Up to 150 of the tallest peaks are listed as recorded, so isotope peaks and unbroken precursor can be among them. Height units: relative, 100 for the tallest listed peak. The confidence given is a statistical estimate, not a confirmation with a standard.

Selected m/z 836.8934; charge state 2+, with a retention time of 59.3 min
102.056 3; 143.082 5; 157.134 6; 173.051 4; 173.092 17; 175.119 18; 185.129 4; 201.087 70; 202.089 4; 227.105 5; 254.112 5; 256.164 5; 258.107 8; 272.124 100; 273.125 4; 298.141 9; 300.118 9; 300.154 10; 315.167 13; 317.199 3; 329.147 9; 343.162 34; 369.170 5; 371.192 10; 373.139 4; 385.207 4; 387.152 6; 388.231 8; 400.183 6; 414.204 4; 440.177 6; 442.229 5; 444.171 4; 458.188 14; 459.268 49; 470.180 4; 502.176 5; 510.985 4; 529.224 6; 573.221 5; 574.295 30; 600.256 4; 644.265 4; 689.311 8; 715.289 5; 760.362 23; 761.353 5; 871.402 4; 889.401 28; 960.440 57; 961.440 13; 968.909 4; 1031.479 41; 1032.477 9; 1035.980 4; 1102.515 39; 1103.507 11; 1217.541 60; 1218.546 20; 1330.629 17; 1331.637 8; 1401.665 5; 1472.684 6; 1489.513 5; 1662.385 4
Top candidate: AEAAIDAAAEADDAAAAR, confident
PTMs: none
Calculated mass: 1671.7700 Da
Error: +1.3 ppm
Share of listed intensity explained: 82%
Backbone bonds with an ion: 13 of 17
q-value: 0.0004
Matched peaks: 102.056 (E immonium); 143.082 (AA internal); 157.134 (AI-CO internal); 173.092 (a2); 175.119 (y1); 185.129 (AI internal); 201.087 (b2); 202.089 (b2 13C); 254.112 (b3-H2O); 256.164 (AAI internal); 258.107 (DAA internal); 272.124 (b3); 273.125 (b3 13C); 300.154 (AID internal); 315.167 (a4); 329.147 (DAAA internal); 343.162 (b4); 371.192 (AAID internal); 373.139 (ADDA internal); 385.207 (EAAI internal); 387.152 (AEAD internal); 388.231 (y4); 459.268 (y5); 574.295 (y6); 760.362 (y8); 889.401 (y9); 960.440 (y10); 961.440 (y10 13C); 1031.479 (y11); 1032.477 (y11 13C); 1102.515 (y12); 1217.541 (y13); 1218.546 (y13 13C); 1330.629 (y14); 1331.637 (y14 13C); 1401.665 (y15)

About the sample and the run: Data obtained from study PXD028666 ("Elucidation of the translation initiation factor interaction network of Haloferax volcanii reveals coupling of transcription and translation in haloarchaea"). The sample comes from Haloferax volcanii. Conditions of this sample: material: cytoplasmic extract, nickel affinity eluate; extract: His6-tag co-affinity isolation, tryptic digest. The protease here was trypsin. Instrument used: LTQ Orbitrap Velos. Fragmentation used: HCD.